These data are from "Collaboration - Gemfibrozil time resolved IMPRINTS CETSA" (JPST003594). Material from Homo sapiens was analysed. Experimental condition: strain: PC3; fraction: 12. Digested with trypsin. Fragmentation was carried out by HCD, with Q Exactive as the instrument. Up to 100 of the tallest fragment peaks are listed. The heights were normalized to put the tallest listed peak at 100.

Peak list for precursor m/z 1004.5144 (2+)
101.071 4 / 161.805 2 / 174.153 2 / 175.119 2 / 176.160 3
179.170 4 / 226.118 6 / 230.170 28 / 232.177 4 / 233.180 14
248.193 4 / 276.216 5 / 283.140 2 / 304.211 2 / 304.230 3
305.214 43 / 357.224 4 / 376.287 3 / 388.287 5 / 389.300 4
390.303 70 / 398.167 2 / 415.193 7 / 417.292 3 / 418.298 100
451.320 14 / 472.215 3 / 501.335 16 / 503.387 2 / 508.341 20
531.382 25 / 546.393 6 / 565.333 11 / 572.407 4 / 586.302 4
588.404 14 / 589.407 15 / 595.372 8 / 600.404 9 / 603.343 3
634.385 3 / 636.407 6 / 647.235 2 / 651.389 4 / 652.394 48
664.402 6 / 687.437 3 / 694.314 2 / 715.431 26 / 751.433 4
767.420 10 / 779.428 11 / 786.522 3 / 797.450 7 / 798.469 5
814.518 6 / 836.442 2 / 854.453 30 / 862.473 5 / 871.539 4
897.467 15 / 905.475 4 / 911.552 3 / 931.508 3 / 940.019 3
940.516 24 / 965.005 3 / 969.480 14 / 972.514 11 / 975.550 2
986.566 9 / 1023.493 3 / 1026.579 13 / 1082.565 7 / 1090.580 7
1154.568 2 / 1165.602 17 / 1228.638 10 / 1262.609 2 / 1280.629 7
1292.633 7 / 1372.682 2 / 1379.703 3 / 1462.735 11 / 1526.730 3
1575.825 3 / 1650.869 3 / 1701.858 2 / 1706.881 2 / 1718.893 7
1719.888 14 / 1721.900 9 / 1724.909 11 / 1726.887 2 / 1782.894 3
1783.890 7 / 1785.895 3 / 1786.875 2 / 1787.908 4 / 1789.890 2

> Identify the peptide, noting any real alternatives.
[TMTpro]-IM[Oxidation]VDM[Oxidation]LDSDGSGK[TMTpro]
Est. probability: 99%
Alternative assignments: none in contention

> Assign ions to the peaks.
mz,ion
418.30,b1
390.30,a1
652.39,y4
305.21,cleaved tag
854.45,y6
715.43,b4-CH4SO
508.34,y2
1165.60,y9-CH4SO
501.34,b2-CH4SO
451.32,y1
969.48,y7
779.43,b4
565.33,b2
972.51,parent-CH4SO 2+
767.42,y5
600.40,b3-CH4SO
595.37,y3
1280.63,y10-CH4SO
1292.63,b9-CH4SO
1090.58,b7-CH4SO
1082.57,y8
636.41,a3
664.40,b3
751.43,a4
1379.70,y11-CH4SO
1526.73,y12-CH4SO
634.39,y4-H2O
975.55,b6-CH4SO
836.44,y6-H2O
1154.57,b7

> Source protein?
Calpain-2 catalytic subunit (CAPN2, P17655), residues 579 to 591.

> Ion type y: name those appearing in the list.
y1, y2, y3, y4, y5, y6, y7 and y8.

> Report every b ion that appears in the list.
b1, b2, b3, b4 and b7.

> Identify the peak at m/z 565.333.
m/z 565.333, ion b2, the first 2 residues (IM), charge 1+.